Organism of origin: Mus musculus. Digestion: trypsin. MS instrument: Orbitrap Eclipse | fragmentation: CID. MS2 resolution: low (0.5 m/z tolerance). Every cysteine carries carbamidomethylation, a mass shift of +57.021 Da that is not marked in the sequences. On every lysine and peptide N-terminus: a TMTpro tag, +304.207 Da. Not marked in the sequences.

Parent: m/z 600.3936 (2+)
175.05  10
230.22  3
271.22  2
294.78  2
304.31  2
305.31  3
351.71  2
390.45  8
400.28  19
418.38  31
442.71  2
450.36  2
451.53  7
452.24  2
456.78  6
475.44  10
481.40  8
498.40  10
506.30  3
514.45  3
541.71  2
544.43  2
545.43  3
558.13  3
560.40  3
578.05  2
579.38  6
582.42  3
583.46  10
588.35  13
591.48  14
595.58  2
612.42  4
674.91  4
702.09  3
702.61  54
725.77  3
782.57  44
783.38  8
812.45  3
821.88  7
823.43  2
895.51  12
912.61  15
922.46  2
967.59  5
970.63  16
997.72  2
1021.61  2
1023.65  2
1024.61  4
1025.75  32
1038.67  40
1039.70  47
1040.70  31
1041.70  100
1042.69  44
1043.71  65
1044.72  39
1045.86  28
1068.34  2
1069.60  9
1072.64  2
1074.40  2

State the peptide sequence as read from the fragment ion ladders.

The neutral mass calculated from the precursor m/z 600.3936 and charge 2+ is 1198.773 Da.

The y ions, taken from the C-terminus, build up from water plus a proton (19.018):
y1 175.05: +156.03 = R
y ion 498.40: +323.35 = a gap that may be C(+57.02) + Y, or H + W (this step gives no order)
y ion 612.42: +114.02 = N
y ion 782.57: +170.15 = a gap that may be A + V, or G + L/I (this step gives no order)
Beyond the last y ion, up to the whole peptide (MH+): 417.21 = L/I with the terminal +304.21

Starting from a proton (1.007), the b series reads from the N-terminus:
b1 418.38: +417.37 = L/I with the terminal +304.21
b2 475.44: +57.06 = G
b3 588.35: +112.91 = L/I
b4 702.61: +114.26 = N
b6 912.61: +210.00 = a gap that may be L/I + P (this step gives no order)
b7 1025.75: +113.14 = L/I
From the final b ion to the whole peptide (MH+ minus water): 156.02 = R

Combined: LGLN(210.00 Da)LR. These steps give only the mass of each gap. Mass does not tell L from I, so L stands for either.

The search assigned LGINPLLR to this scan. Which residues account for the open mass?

210.00 Da is PL, whose residues add up to 210.137.
The whole peptide comes to 1198.772 Da, against 1198.773 measured.

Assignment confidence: 0.99
What each peak is:
175.05: y1
271.22: y2-NH3
390.45: a1
418.38: b1
475.44: b2
481.40: y4-NH3
498.40: y4
560.40: a3
588.35: b3
591.48: precursor-H2O²⁺
612.42: y5
702.61: b4
782.57: y7
783.38: y7 M+1
912.61: b6
997.72: a7
1025.75: b7